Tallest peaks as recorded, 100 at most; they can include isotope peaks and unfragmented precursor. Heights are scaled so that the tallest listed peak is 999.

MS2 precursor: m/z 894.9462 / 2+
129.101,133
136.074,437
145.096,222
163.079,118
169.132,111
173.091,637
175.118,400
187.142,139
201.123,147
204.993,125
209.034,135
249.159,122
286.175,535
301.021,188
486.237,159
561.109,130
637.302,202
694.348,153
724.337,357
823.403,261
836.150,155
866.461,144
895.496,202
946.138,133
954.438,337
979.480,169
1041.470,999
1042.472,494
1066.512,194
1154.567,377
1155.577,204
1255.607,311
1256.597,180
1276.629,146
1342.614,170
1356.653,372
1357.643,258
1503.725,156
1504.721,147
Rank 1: TALFTTISMVSNFSNR (secure)
Modifications: none
Elemental formula: C78H125N21O25S
Precursor mass error: -5.5 ppm
Explained intensity: 62%
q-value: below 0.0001
Protein: Membrane-bound lytic murein transglycosylase C (mltC, A0A0K2GB66)
Location: 217-232
Observed mass: 1787.878 Da
Residues the ladder does not order: T1-A2, N12-N15
Interpreted peaks: 145.10 (a2), 173.09 (b2), 175.12 (y1), 201.12 (int IS), 286.18 (b3), 637.30 (y5), 724.34 (y6), 823.40 (y7), 954.44 (y8), 1041.47 (y9), 1042.47 (y9 iso1), 1154.57 (y10), 1155.58 (y10 iso1), 1255.61 (y11), 1356.65 (y12), 1503.73 (y13), 1504.72 (y13 iso1)

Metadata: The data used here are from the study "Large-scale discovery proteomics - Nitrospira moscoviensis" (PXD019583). The sample was obtained from Nitrospira moscoviensis. Conditions of this sample: run type: fraction series; strain: M-1; genome: NZ_CP011801.1; material: cells; medium: NOB mineral salts medium with nitrite; setting: membrane bioreactor, steady state; extract: soluble protein fraction, high pH reversed-phase fractionated; fraction: high pH fraction 8. The digestion used trypsin. MS instrument: Q Exactive.